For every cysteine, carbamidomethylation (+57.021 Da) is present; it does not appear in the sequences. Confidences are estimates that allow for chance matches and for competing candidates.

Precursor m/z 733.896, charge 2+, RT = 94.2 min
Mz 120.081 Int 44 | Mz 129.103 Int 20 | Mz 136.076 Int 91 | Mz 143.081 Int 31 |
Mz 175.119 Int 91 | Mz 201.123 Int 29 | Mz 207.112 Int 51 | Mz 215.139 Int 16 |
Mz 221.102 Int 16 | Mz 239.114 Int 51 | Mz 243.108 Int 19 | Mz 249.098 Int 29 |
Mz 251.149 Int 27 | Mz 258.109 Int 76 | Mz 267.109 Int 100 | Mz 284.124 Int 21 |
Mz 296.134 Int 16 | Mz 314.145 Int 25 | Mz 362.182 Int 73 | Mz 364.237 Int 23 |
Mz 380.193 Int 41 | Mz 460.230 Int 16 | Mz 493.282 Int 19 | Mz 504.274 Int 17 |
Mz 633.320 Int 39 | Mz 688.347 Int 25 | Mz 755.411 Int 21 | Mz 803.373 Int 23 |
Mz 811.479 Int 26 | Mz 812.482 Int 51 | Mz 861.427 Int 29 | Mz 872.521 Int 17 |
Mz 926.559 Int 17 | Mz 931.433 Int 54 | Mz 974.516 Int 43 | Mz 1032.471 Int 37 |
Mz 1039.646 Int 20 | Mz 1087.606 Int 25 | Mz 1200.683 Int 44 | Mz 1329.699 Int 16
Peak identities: 175.12 = y1; 504.27 = y4; 633.32 = y5; 861.43 = y7; 974.52 = y8; 1087.61 = y9; 1200.68 = y10; 267.11 = b2; 380.19 = b3; 493.28 = b4; 249.10 = b2-H2O; 362.18 = b3-H2O; 239.11 = a2; 215.14 = internal TL
Leading candidate: HELIIIDETLDR
Probability correct: 99%
Other candidates: none found
Modifications: none
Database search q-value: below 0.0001
Organism: Proteus mirabilis
Neutral mass: 1465.777 Da

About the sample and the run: Species listed for the study: Candida albicans and Proteus mirabilis HI4320. Peptides were generated by digestion with trypsin. The instrument used was Q Exactive HF.